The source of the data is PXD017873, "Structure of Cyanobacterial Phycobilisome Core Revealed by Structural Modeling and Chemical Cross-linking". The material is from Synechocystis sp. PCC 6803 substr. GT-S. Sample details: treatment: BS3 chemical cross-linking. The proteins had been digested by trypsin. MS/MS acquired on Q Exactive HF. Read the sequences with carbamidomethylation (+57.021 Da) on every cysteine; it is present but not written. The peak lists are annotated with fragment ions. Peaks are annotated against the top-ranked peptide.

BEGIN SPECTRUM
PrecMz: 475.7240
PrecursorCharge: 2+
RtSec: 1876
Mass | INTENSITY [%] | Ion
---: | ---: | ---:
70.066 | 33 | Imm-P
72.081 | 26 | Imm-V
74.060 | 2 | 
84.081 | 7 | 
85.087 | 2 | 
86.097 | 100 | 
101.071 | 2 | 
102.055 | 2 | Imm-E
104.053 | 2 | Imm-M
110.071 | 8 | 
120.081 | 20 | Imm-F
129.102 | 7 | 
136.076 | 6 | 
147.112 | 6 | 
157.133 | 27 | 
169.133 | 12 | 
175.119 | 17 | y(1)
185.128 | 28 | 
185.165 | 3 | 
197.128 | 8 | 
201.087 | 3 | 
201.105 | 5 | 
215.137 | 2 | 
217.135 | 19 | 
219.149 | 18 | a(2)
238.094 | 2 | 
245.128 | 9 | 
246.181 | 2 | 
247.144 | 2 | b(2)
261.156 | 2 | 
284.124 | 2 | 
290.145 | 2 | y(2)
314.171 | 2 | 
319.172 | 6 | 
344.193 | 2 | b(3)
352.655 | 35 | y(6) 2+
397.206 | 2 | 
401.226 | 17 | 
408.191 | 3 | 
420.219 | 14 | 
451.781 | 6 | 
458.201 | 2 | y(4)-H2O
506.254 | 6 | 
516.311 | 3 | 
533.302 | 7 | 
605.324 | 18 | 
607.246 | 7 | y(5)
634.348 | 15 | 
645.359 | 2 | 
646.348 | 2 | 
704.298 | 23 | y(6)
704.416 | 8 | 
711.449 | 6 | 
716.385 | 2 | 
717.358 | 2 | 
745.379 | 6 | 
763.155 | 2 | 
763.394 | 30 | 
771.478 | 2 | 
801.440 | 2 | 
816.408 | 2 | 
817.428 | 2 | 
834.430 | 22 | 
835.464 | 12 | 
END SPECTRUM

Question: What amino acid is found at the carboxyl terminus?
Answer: R, arginine.

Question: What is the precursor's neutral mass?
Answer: 949.433 Da [(m/z − 1.00728) × 2].

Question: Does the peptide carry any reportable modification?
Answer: None to report.

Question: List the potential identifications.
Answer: FVPMEGDR
Assignment confidence: 90%
Likely co-fragmented peptide: IAETLTGSR, charge 2, m/z 474.26; its peaks: b(2) at 185.128; b(3) at 314.171; y(3) at 319.172; y(4) at 420.219; y(5) at 533.302; y(6) at 634.348; y(7) at 763.394; y(8) at 834.430